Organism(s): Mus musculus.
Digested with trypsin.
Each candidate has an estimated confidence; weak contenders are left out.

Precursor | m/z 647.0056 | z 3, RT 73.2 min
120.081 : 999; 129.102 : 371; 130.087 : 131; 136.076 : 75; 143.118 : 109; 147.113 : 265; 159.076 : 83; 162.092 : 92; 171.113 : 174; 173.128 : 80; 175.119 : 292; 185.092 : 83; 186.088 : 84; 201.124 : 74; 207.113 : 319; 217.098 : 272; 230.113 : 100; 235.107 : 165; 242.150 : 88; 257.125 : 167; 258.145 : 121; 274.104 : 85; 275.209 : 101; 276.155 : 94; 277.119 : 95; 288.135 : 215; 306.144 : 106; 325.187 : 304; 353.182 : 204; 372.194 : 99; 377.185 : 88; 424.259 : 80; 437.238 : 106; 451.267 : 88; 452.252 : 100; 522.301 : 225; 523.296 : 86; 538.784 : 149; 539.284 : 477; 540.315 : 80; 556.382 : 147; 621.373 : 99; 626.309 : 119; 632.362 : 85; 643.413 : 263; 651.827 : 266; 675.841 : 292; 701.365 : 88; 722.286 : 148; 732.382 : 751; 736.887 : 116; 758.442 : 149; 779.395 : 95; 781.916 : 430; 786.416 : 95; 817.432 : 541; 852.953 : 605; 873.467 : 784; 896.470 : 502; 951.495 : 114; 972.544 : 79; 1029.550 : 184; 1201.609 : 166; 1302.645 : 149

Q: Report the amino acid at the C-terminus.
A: R (arginine).

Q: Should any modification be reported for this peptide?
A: None.

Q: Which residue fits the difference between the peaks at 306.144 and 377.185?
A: Taking the difference yields 71.041, in agreement with alanine (A), residue mass 71.037.

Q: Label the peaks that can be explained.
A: 175.12 -> y1+ +R; 626.31 -> y9++; 675.84 -> y10++ +V; 732.38 -> y11++ +L; 781.92 -> y12++ +V; 852.95 -> y14++ +AA; 896.47 -> y15++ +S; 235.11 -> b2+ +FS; 306.14 -> b3+ +A; 377.19 -> b4+ +A; 217.10 -> b2-H2O+; 288.14 -> b3-H2O+; 207.11 -> a2+; 143.12 -> AV-CO internal; 159.08 -> SA internal; 171.11 -> AV internal; 230.11 -> SAA internal; 242.15 -> AAV internal; 120.08 -> immonium F; 136.08 -> immonium Y

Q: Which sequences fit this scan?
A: {"FSAAVLVYRDQEEQKR": 0.99}

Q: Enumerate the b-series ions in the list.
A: b2, b3 and b4.

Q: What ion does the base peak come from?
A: At m/z 120.081 the ion is immonium F, which denotes the immonium ion of phenylalanine.